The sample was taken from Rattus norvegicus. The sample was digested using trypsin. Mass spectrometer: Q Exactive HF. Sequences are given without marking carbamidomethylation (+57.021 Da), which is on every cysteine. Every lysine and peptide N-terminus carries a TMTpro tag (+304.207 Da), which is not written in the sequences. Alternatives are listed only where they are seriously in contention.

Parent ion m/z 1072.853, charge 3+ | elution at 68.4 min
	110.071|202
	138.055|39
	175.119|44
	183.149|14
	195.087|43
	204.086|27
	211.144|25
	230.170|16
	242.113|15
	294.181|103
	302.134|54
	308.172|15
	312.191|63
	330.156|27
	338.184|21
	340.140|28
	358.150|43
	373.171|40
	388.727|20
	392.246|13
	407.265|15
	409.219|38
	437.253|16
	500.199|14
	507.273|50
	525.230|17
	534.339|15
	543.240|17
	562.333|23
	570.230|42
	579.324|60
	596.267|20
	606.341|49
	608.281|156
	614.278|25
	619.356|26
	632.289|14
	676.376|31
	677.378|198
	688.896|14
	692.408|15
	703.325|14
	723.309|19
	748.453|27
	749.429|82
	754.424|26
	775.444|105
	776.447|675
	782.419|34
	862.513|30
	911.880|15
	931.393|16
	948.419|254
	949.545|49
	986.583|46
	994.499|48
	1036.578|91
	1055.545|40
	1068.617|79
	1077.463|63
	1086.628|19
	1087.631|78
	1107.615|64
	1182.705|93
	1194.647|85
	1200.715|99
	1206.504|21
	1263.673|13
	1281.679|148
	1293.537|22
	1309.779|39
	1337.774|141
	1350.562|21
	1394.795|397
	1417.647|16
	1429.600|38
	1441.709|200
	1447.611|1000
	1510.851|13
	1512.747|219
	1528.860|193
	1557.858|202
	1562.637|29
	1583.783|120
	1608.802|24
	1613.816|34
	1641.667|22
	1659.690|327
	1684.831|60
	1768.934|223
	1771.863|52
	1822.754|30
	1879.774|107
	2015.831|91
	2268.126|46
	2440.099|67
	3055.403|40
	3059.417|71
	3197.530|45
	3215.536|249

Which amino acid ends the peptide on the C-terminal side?
Arginine, i.e. R.

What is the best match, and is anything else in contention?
{"SDVAVPLTLHGYPDPGSEEPGADCSVSR": 0.99}

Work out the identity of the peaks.
1447.611: y14
776.447: b5
1394.795: b11
1659.690: y16
948.419: y9
1557.858: b12
110.071: Imm-H
677.378: b4
608.281: y5
1337.774: b10
1879.774: y18
294.181: internal PLT-H2O
1200.715: b9
1182.705: b9-H2O
1087.631: b8
1077.463: y10
312.191: internal PLT
507.273: b2
606.341: b3
986.583: b7
175.119: y1
195.087: internal HG
358.150: internal HGY
1309.779: a10
1429.600: y14-H2O
409.219: internal TLHG
1822.754: y17
1562.637: y15
748.453: a5
619.356: internal PLTLHG
211.144: internal PL
562.333: internal PLTLH
1293.537: y12
1641.667: y16-H2O
1350.562: y13
1206.504: y11
723.309: y6
931.393: y9-NH3
911.880: y17²⁺
242.113: internal PGS
308.172: internal LHG
500.199: internal PGSEE
183.149: internal PL-CO
688.896: b11-H2O²⁺
392.246: b1

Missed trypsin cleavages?
Zero missed sites.

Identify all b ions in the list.
b1, b2, b3, b4, b5, b7, b8, b9, b10, b11 and b12.

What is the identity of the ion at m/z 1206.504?
What appears at m/z 1206.504 is y11, namely the last 11 residues (EEPGADCSVSR), charge 1+.

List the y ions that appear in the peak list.
y1, y5, y6, y9, y10, y11, y12, y13, y14, y15, y16, y17 and y18.